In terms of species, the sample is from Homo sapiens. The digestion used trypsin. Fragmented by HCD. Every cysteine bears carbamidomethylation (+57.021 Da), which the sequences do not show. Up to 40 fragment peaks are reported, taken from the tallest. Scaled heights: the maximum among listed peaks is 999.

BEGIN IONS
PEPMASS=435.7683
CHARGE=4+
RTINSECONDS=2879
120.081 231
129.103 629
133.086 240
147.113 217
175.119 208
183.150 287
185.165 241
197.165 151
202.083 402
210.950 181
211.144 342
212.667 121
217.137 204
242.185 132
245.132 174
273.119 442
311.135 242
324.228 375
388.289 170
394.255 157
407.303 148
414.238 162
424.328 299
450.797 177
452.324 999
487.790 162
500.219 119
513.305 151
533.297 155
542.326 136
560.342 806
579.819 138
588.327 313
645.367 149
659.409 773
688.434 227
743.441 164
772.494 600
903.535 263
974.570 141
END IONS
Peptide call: KIPIISNAMLVGDKLK (0.99)
Elemental formula: C79H142N20O21S
Precursor mass error: +3.5 ppm
Explained intensity: 73%
Bonds covered: 10 of 15
Observed mass: 1739.044 Da
Order taken from the database: K1-I2, P3-I4, S6-N7, G12-D13, K14-L15
Fragment assignments: 452.324 -> b4, 560.342 -> y5, 659.409 -> y6, 129.103 -> y1-H2O, 772.494 -> y7, 273.119 -> internal SNA, 202.083 -> internal SN, 324.228 -> internal IPI, 211.144 -> internal IP, 588.327 -> y11²⁺, 424.328 -> a4, 183.150 -> internal IP-CO, 903.535 -> y8, 147.113 -> y1, 217.137 -> internal ML-CO, 245.132 -> internal ML, 388.289 -> y3, 487.790 -> y9²⁺, 414.238 -> internal GDKL, 974.570 -> y9, 579.819 -> y11-NH3²⁺, 542.326 -> y5-H2O, 242.185 -> b2